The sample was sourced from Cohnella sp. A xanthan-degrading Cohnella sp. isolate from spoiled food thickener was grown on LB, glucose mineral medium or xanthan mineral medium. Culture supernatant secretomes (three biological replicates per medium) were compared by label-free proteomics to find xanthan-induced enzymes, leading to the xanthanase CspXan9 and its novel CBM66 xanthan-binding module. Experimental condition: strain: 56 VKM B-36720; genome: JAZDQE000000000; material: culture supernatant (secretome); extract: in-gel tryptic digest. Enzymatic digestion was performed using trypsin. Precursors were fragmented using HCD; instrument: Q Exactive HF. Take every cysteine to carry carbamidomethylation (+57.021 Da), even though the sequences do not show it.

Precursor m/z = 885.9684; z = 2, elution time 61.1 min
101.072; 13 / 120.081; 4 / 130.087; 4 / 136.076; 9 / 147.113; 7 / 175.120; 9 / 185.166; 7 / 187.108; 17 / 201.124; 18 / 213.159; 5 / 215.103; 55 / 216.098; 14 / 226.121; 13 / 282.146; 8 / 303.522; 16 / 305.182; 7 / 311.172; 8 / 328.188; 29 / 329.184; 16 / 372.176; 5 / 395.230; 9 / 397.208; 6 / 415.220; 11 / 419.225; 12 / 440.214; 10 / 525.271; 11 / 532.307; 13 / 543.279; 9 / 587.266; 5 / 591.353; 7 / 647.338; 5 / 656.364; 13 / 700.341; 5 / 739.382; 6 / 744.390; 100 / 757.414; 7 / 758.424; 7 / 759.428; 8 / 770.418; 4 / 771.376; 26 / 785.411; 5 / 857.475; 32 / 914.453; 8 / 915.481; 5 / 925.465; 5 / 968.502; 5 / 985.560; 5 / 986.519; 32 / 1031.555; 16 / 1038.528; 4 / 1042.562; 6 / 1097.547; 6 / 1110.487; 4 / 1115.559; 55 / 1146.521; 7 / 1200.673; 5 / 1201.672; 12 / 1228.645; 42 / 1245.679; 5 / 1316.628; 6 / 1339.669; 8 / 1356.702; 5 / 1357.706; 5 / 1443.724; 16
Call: DVLSQLEELPDLNSAK [90%]
Modifications: none
Elemental formula: C76H127N19O29
Precursor error: +9.9 ppm
Intensity explained: 74%
Fragment annotation: y1 147.113; y3 305.182; y4 419.225; y5 532.307; y6 647.338; y7 744.390; y8 857.475; y9 986.519; y10 1115.559; y11 1228.645; y12 1356.702; y13 1443.724; b2 215.103; b3 328.188; b4 415.220; b5 543.279; b6 656.364; b7 785.411; b8 914.453; y1-NH3 130.087; y2-NH3 201.124; y9-H2O 968.502; y10-H2O 1097.547; y12-NH3 1339.669; b4-H2O 397.208; b5-H2O 525.271; a2 187.108; a7 757.414; int(VL-CO) 185.166; int(VL) 213.159; int(SQ) 216.098; int(LSQ-H2O) 311.172; int(LSQ) 329.184; int(LEE) 372.176; int(PDLN) 440.214; immonium Q 101.072; y12 isotope 1357.706